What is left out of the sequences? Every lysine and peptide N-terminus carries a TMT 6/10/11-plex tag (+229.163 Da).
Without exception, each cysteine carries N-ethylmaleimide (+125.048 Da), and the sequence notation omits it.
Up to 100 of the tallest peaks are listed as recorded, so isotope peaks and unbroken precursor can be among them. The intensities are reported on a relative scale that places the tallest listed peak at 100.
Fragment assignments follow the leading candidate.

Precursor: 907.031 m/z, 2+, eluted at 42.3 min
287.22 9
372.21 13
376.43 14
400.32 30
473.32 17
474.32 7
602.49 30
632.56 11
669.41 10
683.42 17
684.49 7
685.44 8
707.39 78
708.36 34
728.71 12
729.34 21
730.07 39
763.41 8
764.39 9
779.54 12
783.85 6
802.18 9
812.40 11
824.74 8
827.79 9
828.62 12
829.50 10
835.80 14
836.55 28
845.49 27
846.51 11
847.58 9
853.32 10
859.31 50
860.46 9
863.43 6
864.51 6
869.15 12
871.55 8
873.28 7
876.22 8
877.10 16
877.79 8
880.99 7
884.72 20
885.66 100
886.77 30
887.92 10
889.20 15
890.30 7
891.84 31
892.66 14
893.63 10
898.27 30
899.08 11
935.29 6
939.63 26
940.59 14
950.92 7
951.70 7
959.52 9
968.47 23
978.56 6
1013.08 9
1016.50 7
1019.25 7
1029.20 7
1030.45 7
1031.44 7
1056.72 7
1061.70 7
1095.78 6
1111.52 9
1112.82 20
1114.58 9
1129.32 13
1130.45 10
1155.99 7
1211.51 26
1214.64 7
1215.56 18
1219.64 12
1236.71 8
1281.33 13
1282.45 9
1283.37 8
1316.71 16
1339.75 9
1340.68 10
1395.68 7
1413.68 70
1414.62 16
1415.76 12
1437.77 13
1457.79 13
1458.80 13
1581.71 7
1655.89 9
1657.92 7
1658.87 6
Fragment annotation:
ion	m/z
y1 +K	376.43
y3 +LI	602.49
y5 +QD	845.49
y7 +TD	1061.70
y9 +GT	1219.64
y10 +P	1316.71
y11 +P	1413.68
y11²⁺	707.39
b1 +G	287.22
b2 +L	400.32
b7	853.32
b8 +D	968.47
b10 +QD	1211.51
b12 +LI	1437.77
y11-H2O	1395.68
a2	372.21
parent-H2O²⁺	898.27
y5 M+1	846.51
y11 M+1	1414.62
Suggested sequence: GLPPGTTDQDLIK - 99%
Mods: only the fixed ones
Calculated monoisotopic mass: 1812.0399 Da
Protein match: RNA-binding motif, single-stranded-interacting protein 3 (Rbms3, Q8BWL5)
Position in protein: 62-74
Observed mass: 1812.047 Da
Order not shown by the fragments: G5-T6, Q9-D10

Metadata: Source organism: Mus musculus. Protease used: trypsin. Acquired on LTQ Orbitrap Velos with CID. Low-resolution MS/MS; allow 0.5 m/z on fragment masses.